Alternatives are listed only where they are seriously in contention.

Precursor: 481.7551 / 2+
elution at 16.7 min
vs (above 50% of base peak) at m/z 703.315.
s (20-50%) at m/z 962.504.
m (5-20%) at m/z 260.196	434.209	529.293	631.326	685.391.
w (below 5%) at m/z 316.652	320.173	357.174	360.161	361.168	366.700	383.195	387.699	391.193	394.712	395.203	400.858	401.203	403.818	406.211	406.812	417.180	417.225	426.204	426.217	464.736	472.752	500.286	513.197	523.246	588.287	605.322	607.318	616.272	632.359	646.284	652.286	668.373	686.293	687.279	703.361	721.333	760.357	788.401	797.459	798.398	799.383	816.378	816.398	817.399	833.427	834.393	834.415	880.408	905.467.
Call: GGYRPGDLK 99%
PTMs: none | Backbone bonds with an ion: 6 of 8 | Protein: Outer membrane protein (CCNA_03609, A0A0H3CCM9) | Protein positions: 85-93 | Protein's organism: Caulobacter vibrioides | Neutral mass: 961.496 Da | Stretches of unproven order: G2-Y3, P5-G6
Fragment matches:
- 260.196: y2
- 529.293: y5
- 685.391: y6
- 905.467: y8
- 434.209: b4
- 588.287: b6
- 703.315: b7
- 816.398: b8
- 668.373: y6-NH3
- 417.180: b4-NH3
- 686.293: b7-NH3
- 798.398: b8-H2O
- 799.383: b8-NH3
- 788.401: a8
- 472.752: precursor-H2O++
- 962.504: precursor
- 426.204: internal-RPGD

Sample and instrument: The sample material stems from Caulobacter vibrioides NA1000. Conditions of this sample: strain: NA1000; medium: PYE. Protease for the digest: trypsin. The mass spectrometer used for acquisition was timsTOF Pro.